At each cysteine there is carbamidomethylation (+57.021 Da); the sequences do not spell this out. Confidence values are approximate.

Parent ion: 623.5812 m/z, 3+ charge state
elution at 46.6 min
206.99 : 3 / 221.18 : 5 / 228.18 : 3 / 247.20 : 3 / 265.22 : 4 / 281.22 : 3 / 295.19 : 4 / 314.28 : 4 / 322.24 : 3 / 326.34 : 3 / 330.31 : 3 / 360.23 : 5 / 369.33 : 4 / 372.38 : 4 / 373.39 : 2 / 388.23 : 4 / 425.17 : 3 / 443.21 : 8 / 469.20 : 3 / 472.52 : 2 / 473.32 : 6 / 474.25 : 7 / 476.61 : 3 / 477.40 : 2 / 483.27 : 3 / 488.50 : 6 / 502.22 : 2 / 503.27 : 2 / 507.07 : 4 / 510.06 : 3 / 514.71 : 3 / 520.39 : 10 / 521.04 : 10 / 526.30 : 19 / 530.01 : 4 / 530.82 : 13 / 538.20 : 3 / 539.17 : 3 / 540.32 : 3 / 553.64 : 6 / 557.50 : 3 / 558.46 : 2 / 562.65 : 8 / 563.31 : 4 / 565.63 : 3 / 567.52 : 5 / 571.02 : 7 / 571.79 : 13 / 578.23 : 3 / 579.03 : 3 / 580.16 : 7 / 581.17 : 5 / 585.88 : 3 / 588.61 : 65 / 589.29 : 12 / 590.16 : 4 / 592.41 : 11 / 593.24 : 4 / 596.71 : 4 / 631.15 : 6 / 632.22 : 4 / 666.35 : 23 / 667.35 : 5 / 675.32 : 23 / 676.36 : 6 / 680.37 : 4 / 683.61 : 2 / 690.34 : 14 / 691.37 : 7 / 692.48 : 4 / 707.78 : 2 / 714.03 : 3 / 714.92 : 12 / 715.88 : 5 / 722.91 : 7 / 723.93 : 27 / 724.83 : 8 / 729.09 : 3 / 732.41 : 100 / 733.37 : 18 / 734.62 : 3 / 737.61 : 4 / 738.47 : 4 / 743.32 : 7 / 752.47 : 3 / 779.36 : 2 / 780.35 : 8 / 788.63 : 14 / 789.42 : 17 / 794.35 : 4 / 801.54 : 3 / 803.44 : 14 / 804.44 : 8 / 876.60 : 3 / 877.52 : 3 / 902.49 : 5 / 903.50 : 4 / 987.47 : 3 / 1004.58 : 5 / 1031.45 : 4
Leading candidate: EYINECDSDYHEER(+10.01)
Certainty: 99%
Modified residues: a heavy SILAC label on R14 | Theoretical neutral mass: 1867.7194 Da | Mass error: +1.2 ppm | Bond coverage: 7 of 13 | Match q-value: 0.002 | Species: Homo sapiens | Measured neutral mass: 1867.722 Da | Residues whose order the peaks leave open: E1-Y2, E5-C6, D7-D9, Y10-H11, E13-R14
Explained peaks:
314.28,y2
443.21,y3
520.39,b4 or y12-H2O³⁺
526.30,y12³⁺
530.82,y8²⁺
666.35,y10-H2O²⁺
675.32,y10²⁺
732.41,y11²⁺
743.32,y5
788.63,y12²⁺

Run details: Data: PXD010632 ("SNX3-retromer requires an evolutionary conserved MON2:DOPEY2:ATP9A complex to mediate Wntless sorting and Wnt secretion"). The sample analysed here came from Homo sapiens. The digesting enzyme was trypsin. Spectra were recorded on LTQ Orbitrap Velos using CID fragmentation. Fragment tolerance: 0.5 m/z.